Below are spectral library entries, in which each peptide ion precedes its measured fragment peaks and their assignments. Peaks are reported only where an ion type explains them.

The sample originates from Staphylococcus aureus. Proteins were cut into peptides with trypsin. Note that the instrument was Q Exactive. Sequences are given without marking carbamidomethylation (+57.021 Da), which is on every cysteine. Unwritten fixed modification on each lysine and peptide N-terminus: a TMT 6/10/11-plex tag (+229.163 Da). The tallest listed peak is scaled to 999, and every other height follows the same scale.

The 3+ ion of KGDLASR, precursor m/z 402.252
112.087 190 R-NH3 immonium
158.092 262 y1-NH3
175.119 605 y1
230.170 635 cleaved tag
245.124 128 y2-NH3
262.150 55 y2
286.139 38 int(GDL)
316.162 38 y3-NH3
333.188 84 y3
428.260 42 y4-H2O
446.272 702 y4
559.433 104 a1
587.427 66 b1
618.320 175 y6
759.476 999 b3
872.560 296 b4
915.603 120 a5
943.598 233 b5
Estimated confidence: firm